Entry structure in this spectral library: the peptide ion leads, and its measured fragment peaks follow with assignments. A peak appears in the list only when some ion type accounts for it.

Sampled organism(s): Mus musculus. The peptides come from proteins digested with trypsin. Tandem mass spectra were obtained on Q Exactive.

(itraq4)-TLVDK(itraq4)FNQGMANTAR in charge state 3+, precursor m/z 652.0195
pico m/z 120.081, int. 19 imm(F) / pico m/z 145.108, int. 100 cleaved tag / pico m/z 158.092, int. 22 y1-NH3 / pico m/z 175.119, int. 97 y1 / pico m/z 218.161, int. 40 a1 / pico m/z 246.156, int. 46 b1 /
pico m/z 359.241, int. 25 b2 / pico m/z 423.271, int. 18 b5++ / pico m/z 458.308, int. 16 b3 / pico m/z 487.301, int. 14 internal VDK(itraq4) / pico m/z 532.286, int. 18 y5 / pico m/z 573.335, int. 26 b4 /
pico m/z 646.368, int. 41 b9++ / pico m/z 682.848, int. 14 y11-NH3++ / pico m/z 691.361, int. 76 y11++ / pico m/z 720.345, int. 53 y7 / pico m/z 748.871, int. 16 y12++ / pico m/z 798.409, int. 16 y13++ /
pico m/z 798.908, int. 19 y13++ M+1 / pico m/z 830.396, int. 16 y8-H2O / pico m/z 846.438, int. 14 b13-NH3++ / pico m/z 848.404, int. 28 y8 / pico m/z 854.949, int. 26 b13++ / pico m/z 962.448, int. 41 y9 /
pico m/z 974.582, int. 15 b6-H2O / pico m/z 1109.514, int. 31 y10
Estimated confidence: firm, 99%

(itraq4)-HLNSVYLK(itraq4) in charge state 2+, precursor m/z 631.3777
pico m/z 110.071, int. 11 imm(H) / pico m/z 136.076, int. 9 imm(Y) / pico m/z 145.109, int. 44 cleaved tag / pico m/z 202.082, int. 5 internal NS / pico m/z 228.134, int. 4 internal LN / pico m/z 254.173, int. 10 a1 /
pico m/z 282.168, int. 32 b1 / pico m/z 283.140, int. 4 internal NSV-H2O / pico m/z 291.215, int. 100 y1 / pico m/z 297.155, int. 6 internal LNS-H2O / pico m/z 301.150, int. 13 internal NSV / pico m/z 315.166, int. 7 internal LNS /
pico m/z 350.170, int. 5 internal SVY / pico m/z 395.253, int. 12 b2 / pico m/z 404.299, int. 71 y2 / pico m/z 464.215, int. 5 internal NSVY / pico m/z 509.295, int. 12 b3 / pico m/z 567.362, int. 81 y3 /
pico m/z 578.317, int. 19 b4-H2O / pico m/z 596.328, int. 11 b4 / pico m/z 622.871, int. 4 parent-NH3++ / pico m/z 666.432, int. 20 y4 / pico m/z 677.385, int. 16 b5-H2O / pico m/z 695.396, int. 11 b5 /
pico m/z 753.463, int. 27 y5 / pico m/z 849.492, int. 4 y6-H2O / pico m/z 850.482, int. 8 y6-NH3 / pico m/z 858.460, int. 12 b6 / pico m/z 867.506, int. 44 y6 / pico m/z 980.590, int. 41 y7
Estimated confidence: firm, 99%

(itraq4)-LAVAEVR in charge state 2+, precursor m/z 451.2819
pico m/z 102.055, int. 3 imm(E) / pico m/z 112.087, int. 4 imm(R-NH3) / pico m/z 143.118, int. 4 internal AV-CO / pico m/z 145.108, int. 49 cleaved tag / pico m/z 158.093, int. 20 y1-NH3 / pico m/z 171.113, int. 7 internal AV /
pico m/z 175.119, int. 71 y1 / pico m/z 201.087, int. 9 internal AE / pico m/z 230.198, int. 16 a1 / pico m/z 242.150, int. 7 internal AVA / pico m/z 257.161, int. 22 y2-NH3 / pico m/z 258.193, int. 26 b1 /
pico m/z 274.188, int. 100 y2 / pico m/z 300.155, int. 11 internal VAE / pico m/z 301.236, int. 4 a2 / pico m/z 329.231, int. 23 b2 / pico m/z 371.193, int. 10 internal AVAE / pico m/z 386.204, int. 4 y3-NH3 /
pico m/z 400.304, int. 13 a3 / pico m/z 403.229, int. 3 y3 / pico m/z 428.299, int. 33 b3 / pico m/z 457.241, int. 7 y4-NH3 / pico m/z 474.267, int. 17 y4 / pico m/z 499.337, int. 28 b4 /
pico m/z 573.337, int. 18 y5 / pico m/z 600.385, int. 4 a5 / pico m/z 628.380, int. 18 b5 / pico m/z 644.374, int. 83 y6
Estimated confidence: firm, 99%